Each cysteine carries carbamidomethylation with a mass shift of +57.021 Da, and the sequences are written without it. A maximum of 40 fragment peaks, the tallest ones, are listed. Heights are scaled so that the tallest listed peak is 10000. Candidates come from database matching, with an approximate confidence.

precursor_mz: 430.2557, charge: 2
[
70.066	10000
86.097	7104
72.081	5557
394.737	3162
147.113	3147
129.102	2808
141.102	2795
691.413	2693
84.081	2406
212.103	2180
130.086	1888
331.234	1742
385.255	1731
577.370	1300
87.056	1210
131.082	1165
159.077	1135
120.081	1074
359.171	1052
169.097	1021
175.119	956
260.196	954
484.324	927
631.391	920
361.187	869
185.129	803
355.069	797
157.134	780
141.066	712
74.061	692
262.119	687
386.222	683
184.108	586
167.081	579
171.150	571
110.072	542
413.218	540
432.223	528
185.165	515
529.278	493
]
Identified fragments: y1 +K 147.11 | y2 +L 260.20 | y3 +A 331.23 | y5 +FV 577.37 | y6 +N 691.41 | y7^2+ +P 394.74 | b2 +AP 169.10 | b5 +NFV 529.28 | y1-18 129.10 | y1-17 130.09 | y7-17^2+ 386.22 | a2 141.10 | int. AL-28 157.13 | int. PN-28 184.11 | int. AL 185.13 | int. PN 212.10 | int. NF 262.12 | int. PNF 359.17 | int. NFV 361.19 | int. NFVA 432.22 | Imm-P 70.07 | Imm-V 72.08 | Imm-K-17 84.08 | Imm-L/I 86.10 | Imm-N 87.06 | Imm-F 120.08
Possible peptides:
1. APNFVALK, confident, 99%
Modified residues: none
Formula: C41H66N10O10
Bonds covered: 6 of 7
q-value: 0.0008
Neutral mass: 858.497 Da

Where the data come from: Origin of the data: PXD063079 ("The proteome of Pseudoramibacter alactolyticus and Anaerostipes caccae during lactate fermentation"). The study covers Anaerostipes caccae and Pseudoramibacter alactolyticus. Experimental condition: material: cells; time: mid-exponential phase. The digesting enzyme was trypsin. MS/MS on Q Exactive, fragmentation by HCD.